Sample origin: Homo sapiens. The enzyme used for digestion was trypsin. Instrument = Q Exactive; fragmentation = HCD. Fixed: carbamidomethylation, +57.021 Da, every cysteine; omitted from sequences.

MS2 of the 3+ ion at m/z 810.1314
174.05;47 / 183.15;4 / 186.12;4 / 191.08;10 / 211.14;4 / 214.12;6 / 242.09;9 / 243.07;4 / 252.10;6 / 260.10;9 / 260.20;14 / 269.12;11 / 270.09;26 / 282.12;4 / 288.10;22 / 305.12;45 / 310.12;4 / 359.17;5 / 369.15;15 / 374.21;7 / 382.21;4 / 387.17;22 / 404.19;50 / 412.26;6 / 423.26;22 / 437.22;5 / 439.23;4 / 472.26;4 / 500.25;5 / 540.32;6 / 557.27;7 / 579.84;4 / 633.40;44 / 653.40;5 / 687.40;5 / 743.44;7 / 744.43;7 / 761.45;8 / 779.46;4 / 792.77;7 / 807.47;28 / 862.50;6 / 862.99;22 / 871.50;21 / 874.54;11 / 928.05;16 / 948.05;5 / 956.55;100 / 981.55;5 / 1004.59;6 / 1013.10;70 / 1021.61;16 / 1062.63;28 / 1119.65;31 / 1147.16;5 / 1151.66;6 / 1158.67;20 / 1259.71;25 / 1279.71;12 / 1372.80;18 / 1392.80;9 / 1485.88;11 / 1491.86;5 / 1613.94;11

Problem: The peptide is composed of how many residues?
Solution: Peptide length = 21 residues.

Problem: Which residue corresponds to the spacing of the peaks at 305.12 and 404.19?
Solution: Taking the difference yields 99.07, in agreement with valine (V), residue mass 99.07.

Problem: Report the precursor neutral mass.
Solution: Using (m/z − 1.00728) × 3, the mass is 2427.372 Da.

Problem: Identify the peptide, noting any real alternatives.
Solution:
* W[+3.9949]NVLGLQGALLTHFLQPIYLK, strong

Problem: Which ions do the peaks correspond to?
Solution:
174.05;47 ? / 183.15;4 int PI-CO / 186.12;4 int NV-CO / 191.08;10 ? / 211.14;4 int PI / 214.12;6 int NV / 242.09;9 ? / 243.07;4 ? / 252.10;6 ? / 260.10;9 ? / 260.20;14 y2 / 269.12;11 ? / 270.09;26 ? / 282.12;4 ? / 288.10;22 b2-NH3 / 305.12;45 b2 / 310.12;4 ? / 359.17;5 ? / 369.15;15 ? / 374.21;7 int PIY / 382.21;4 ? / 387.17;22 b3-NH3 / 404.19;50 b3 / 412.26;6 int LGLQ / 423.26;22 y3 / 437.22;5 ? / 439.23;4 ? / 472.26;4 ? / 500.25;5 b4-NH3 / 540.32;6 ? / 557.27;7 b5-NH3 / 579.84;4 y9(2+) / 633.40;44 y5 / 653.40;5 ? / 687.40;5 ? / 743.44;7 y12(2+) / 744.43;7 y6-NH3 / 761.45;8 y6 / 779.46;4 ? / 792.77;7 ? / 807.47;28 y14(2+) / 862.50;6 y15-H2O(2+) / 862.99;22 y15-NH3(2+) / 871.50;21 y15(2+) / 874.54;11 y7 / 928.05;16 y16(2+) / 948.05;5 y17-NH3(2+) / 956.55;100 y17(2+) / 981.55;5 ? / 1004.59;6 y8-NH3 / 1013.10;70 y18(2+) / 1021.61;16 y8 / 1062.63;28 y19(2+) / 1119.65;31 y20(2+) / 1147.16;5 ? / 1151.66;6 b11-H2O / 1158.67;20 y9 / 1259.71;25 y10 / 1279.71;12 ? / 1372.80;18 y11 / 1392.80;9 ? / 1485.88;11 y12 / 1491.86;5 ? / 1613.94;11 y14

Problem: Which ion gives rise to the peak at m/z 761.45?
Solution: Peak at m/z 761.45, assigned y6: the last 6 residues (QPIYLK), charge 1+.

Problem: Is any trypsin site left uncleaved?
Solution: Zero missed sites.

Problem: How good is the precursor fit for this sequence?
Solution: The m/z should be 810.1299 in theory, so the error is +1.9 ppm.